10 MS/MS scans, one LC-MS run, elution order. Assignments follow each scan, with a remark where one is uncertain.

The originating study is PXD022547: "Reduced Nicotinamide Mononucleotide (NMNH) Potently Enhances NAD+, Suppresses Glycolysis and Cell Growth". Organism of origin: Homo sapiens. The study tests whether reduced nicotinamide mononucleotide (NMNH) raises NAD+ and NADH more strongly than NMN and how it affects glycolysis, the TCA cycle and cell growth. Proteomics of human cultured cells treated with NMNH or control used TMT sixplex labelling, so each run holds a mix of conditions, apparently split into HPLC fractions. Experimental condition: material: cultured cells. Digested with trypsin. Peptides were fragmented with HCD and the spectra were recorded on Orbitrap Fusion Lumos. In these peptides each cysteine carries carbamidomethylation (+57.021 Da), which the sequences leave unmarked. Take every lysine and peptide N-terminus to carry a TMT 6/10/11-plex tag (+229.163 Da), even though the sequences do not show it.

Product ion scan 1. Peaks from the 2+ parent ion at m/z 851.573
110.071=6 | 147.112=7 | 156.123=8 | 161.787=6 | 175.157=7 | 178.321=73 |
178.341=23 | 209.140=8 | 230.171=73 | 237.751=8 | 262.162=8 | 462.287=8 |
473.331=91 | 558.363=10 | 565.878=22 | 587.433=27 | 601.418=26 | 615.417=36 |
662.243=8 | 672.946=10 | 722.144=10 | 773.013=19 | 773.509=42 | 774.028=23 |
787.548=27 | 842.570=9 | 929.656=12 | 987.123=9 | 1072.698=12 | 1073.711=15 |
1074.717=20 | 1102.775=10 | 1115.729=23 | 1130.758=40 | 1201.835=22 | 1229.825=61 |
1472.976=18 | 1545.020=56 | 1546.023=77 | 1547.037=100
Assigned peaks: 473.331 -> y2; 929.656 -> y4; 1115.729 -> y6; 558.363 -> y6++; 587.433 -> b1; 773.509 -> b3; 1130.758 -> b4; 565.878 -> b4++; 1229.825 -> b5; 615.417 -> b5++; 1201.835 -> a5; 842.570 -> precursor-H2O++; 230.171 -> intact tag
Possible identities:
  KGEKVPK	0.80

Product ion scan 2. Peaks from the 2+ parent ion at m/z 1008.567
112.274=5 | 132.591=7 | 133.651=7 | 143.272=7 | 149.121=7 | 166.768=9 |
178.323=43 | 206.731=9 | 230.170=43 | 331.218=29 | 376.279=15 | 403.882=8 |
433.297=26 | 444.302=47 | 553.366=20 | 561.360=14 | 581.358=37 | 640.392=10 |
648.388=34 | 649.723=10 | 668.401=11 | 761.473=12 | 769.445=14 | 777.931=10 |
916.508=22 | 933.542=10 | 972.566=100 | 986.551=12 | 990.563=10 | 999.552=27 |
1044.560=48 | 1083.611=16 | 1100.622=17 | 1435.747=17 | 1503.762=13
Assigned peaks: 376.279 -> y1; 433.297 -> y2; 561.360 -> y3; 648.388 -> y4; 761.473 -> y5; 972.566 -> y7; 1100.622 -> y8; 1435.747 -> y11; 331.218 -> b1; 444.302 -> b2; 581.358 -> b3; 668.401 -> b4; 769.445 -> b5; 916.508 -> b6; 1044.560 -> b7; 1083.611 -> y8-NH3; 553.366 -> a3; 999.552 -> precursor-H2O++; 230.170 -> intact tag
Possible identities:
  TLHSTFQPNISQGK	0.99
Modified residues: only the fixed ones | Backbone bonds with an ion: 12 of 13 | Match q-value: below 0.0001 | Source protein: Myoferlin (MYOF, Q9NZM1)

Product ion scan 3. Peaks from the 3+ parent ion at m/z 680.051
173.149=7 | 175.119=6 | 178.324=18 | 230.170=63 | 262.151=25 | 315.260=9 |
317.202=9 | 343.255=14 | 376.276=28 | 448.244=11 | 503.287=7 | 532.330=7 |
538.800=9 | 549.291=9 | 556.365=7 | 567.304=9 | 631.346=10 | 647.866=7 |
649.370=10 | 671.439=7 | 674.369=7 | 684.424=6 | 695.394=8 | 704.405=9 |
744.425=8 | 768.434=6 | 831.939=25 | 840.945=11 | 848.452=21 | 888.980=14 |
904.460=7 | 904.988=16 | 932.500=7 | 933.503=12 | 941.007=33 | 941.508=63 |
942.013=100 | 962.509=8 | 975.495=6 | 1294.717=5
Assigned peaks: 376.276 -> y1; 649.370 -> y4; 532.330 -> y6++; 1294.717 -> y8; 647.866 -> y8++; 704.405 -> y9++; 768.434 -> y10++; 848.452 -> y11++; 343.255 -> b1; 503.287 -> b2; 631.346 -> b3; 744.425 -> b4; 904.460 -> b5; 975.495 -> b6; 695.394 -> b8++; 831.939 -> b11++; 315.260 -> a1; 230.170 -> intact tag
Possible identities:
  LCQLCAGKGTDK	0.99
Modified residues: only the fixed ones | Backbone bonds with an ion: 8 of 11 | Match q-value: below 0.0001 | Source protein: Serotransferrin (TF, Q29443)

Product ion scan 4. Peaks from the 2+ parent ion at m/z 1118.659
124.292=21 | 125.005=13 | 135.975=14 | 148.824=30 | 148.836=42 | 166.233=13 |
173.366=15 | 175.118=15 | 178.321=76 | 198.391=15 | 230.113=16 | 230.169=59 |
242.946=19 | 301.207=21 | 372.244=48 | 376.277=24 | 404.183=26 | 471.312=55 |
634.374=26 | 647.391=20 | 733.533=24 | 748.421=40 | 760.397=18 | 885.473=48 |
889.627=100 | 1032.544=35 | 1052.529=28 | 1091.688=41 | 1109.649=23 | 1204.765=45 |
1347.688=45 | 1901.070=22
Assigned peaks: 376.277 -> y1; 733.533 -> y2; 889.627 -> y4; 1091.688 -> y6; 1204.765 -> y7; 301.207 -> b1; 372.244 -> b2; 471.312 -> b3; 634.374 -> b4; 748.421 -> b5; 885.473 -> b6; 1032.544 -> b7; 1347.688 -> b10; 1109.649 -> precursor-H2O++; 230.169 -> intact tag
Possible identities:
  AAVYNHFISDGVKK	0.99
Modified residues: only the fixed ones | Backbone bonds with an ion: 11 of 13 | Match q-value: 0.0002 | Source protein: Complement C3 (C3, Q2UVX4)

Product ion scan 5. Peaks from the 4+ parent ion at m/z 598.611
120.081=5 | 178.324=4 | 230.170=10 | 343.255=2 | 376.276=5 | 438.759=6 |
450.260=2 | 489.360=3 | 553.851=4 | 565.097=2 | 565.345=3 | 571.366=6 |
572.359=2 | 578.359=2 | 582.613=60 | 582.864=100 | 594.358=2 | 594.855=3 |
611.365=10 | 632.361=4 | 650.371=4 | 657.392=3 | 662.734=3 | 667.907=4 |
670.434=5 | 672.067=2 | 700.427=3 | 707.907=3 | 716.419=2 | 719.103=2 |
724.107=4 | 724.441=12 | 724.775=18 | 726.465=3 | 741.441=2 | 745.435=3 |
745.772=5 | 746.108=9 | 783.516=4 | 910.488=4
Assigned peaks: 376.276 -> y1; 438.759 -> y5++; 343.255 -> b1; 571.366 -> b3; 670.434 -> b4; 783.516 -> b5; 582.613 -> precursor-CH4SO++++; 594.358 -> precursor-NH3++++; 230.170 -> intact tag; 582.864 -> precursor-CH4SO++++ isotope
Possible identities:
  IVEVLLM(+15.99)KDRETNK	0.90
Modified residues: oxidation on M7 | Backbone bonds with an ion: 6 of 13 | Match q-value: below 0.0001

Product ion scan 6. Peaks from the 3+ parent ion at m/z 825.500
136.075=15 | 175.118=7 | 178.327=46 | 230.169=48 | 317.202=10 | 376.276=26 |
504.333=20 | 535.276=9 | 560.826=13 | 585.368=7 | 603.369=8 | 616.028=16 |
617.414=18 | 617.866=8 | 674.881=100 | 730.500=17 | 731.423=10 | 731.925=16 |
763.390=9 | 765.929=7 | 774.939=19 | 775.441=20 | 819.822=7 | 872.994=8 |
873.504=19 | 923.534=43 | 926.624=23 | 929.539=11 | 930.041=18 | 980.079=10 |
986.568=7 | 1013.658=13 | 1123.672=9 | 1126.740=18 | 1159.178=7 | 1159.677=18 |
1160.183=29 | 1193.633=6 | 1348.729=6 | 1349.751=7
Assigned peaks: 376.276 -> y1; 504.333 -> y2; 617.414 -> y3; 730.500 -> y4; 926.624 -> y6; 1013.658 -> y7; 1126.740 -> y8; 317.202 -> b1; 535.276 -> b3; 763.390 -> b5; 560.826 -> b6++; 674.881 -> b8++; 731.423 -> b9++; 774.939 -> b10++; 872.994 -> b12++; 929.539 -> b13++; 765.929 -> b10-H2O++; 819.822 -> precursor-NH3+++; 230.169 -> intact tag; 731.925 -> b9++ isotope; 775.441 -> b10++ isotope; 930.041 -> b13++ isotope
Possible identities:
  SMSVEKIDISPVLLQK	0.99
Modified residues: only the fixed ones | Backbone bonds with an ion: 11 of 15 | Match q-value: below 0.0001 | Source protein: Double-strand break repair protein MRE11 (MRE11, P49959)

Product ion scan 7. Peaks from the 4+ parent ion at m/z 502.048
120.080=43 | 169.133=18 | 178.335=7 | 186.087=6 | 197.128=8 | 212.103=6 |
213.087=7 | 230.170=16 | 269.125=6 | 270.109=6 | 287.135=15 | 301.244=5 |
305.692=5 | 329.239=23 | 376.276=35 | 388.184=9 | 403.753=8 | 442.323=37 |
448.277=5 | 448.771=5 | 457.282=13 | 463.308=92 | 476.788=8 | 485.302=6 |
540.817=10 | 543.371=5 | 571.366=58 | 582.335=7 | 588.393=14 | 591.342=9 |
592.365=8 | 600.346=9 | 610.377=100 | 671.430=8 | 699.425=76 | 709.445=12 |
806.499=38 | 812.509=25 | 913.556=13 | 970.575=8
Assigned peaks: 376.276 -> y1; 463.308 -> y2; 610.377 -> y3; 305.692 -> y3++; 709.445 -> y4; 806.499 -> y5; 403.753 -> y5++; 329.239 -> b1; 442.323 -> b2; 571.366 -> b3; 699.425 -> b4; 812.509 -> b5; 913.556 -> b6; 970.575 -> b7; 592.365 -> y3-H2O; 301.244 -> a1; 543.371 -> a3; 671.430 -> a4; 169.133 -> internal PV-CO; 186.087 -> internal GQ; 197.128 -> internal PV; 269.125 -> internal TGQ-H2O; 287.135 -> internal TGQ; 388.184 -> internal TGQT; 120.080 -> imm F; 230.170 -> intact tag
Possible identities:
  VLEQLTGQTPVFSK	0.99
Modified residues: only the fixed ones | Backbone bonds with an ion: 12 of 13 | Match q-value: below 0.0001 | Source protein: Large ribosomal subunit protein uL5 (RPL11, P62913)

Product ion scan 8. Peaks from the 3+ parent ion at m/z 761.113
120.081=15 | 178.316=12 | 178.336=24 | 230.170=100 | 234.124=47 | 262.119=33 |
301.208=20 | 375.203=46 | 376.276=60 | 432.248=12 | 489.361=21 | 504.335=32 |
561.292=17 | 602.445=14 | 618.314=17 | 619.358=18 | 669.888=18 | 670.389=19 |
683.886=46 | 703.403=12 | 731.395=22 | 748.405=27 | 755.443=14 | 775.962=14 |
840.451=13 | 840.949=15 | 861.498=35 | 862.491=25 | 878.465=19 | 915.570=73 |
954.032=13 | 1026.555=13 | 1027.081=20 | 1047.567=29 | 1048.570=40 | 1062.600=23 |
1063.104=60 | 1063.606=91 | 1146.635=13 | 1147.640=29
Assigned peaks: 376.276 -> y1; 489.361 -> y2; 602.445 -> y3; 915.570 -> y6; 301.208 -> b1; 432.248 -> b2; 561.292 -> b3; 618.314 -> b4; 731.395 -> b5; 878.465 -> b6; 683.886 -> b8++; 840.451 -> b11++; 703.403 -> a5; 755.443 -> precursor-NH3+++; 120.081 -> imm F; 230.170 -> intact tag; 840.949 -> b11++ isotope
Possible identities:
  AMEGIFMKPSELLK	0.99
Modified residues: only the fixed ones | Backbone bonds with an ion: 10 of 13 | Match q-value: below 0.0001 | Source protein: Stromal cell-derived factor 2 (SDF2, Q99470)

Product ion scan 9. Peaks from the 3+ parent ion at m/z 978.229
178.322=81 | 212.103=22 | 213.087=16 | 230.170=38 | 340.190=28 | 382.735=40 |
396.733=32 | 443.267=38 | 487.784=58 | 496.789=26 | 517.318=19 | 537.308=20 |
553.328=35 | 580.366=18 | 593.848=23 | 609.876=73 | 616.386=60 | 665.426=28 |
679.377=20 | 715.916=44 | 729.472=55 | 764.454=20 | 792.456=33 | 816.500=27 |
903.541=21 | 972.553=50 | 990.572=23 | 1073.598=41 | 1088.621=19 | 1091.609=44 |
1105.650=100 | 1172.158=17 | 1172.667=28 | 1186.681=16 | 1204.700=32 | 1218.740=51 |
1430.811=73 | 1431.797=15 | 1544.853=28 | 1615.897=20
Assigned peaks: 1105.650 -> y7; 553.328 -> y7++; 1218.740 -> y8; 609.876 -> y8++; 1430.811 -> y10; 715.916 -> y10++; 1544.853 -> y11; 1615.897 -> y12; 517.318 -> b3; 616.386 -> b4; 729.472 -> b5; 816.500 -> b6; 903.541 -> b7; 990.572 -> b8; 1091.609 -> b9; 1204.700 -> b10; 1088.621 -> y7-NH3; 1073.598 -> b9-H2O; 1186.681 -> b10-H2O; 972.553 -> precursor-NH3+++; 212.103 -> internal NP; 213.087 -> internal PD; 230.170 -> intact tag
Possible identities:
  SLSVLSSSTIIANPDIPEAYKLR	0.99
Modified residues: only the fixed ones | Backbone bonds with an ion: 13 of 22 | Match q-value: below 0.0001 | Source protein: Replication protein A 70 kDa DNA-binding subunit (RPA1, P27694)

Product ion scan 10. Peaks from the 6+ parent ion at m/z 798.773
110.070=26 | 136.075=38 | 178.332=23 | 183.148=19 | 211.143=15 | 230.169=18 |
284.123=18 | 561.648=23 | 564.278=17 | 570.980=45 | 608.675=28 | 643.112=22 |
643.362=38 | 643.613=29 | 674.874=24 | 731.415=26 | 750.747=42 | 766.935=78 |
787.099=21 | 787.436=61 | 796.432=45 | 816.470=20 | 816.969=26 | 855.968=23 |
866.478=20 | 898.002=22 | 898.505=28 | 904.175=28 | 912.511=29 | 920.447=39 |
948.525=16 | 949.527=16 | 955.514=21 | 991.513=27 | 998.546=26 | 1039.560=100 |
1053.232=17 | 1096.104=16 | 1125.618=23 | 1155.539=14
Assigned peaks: 920.447 -> y7; 674.874 -> y9++; 731.415 -> y10++; 766.935 -> y11++; 816.470 -> y12++; 898.002 -> y13++; 955.514 -> y14++; 1039.560 -> y16++; 1096.104 -> y17++; 787.436 -> b10++; 855.968 -> b11++; 570.980 -> b11+++; 912.511 -> b12++; 608.675 -> b12+++; 1125.618 -> b16++; 750.747 -> b16+++; 796.432 -> b17+++; 866.478 -> b19+++; 904.175 -> b20+++; 998.546 -> b23+++; 183.148 -> internal LP-CO; 211.143 -> internal LP; 284.123 -> internal PAD; 564.278 -> internal PTLDH; 110.070 -> imm H; 136.075 -> imm Y; 230.169 -> intact tag; 816.969 -> y12++ isotope; 898.505 -> y13++ isotope
Possible identities:
  VMIGENVDEKHLPTLDHPIIPADYVAIKAPMFSWPR	0.90
Modified residues: only the fixed ones | Backbone bonds with an ion: 14 of 35 | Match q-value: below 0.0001 | Source protein: Carbamoyl-phosphate synthase [ammonia], mitochondrial (CPS1, P31327)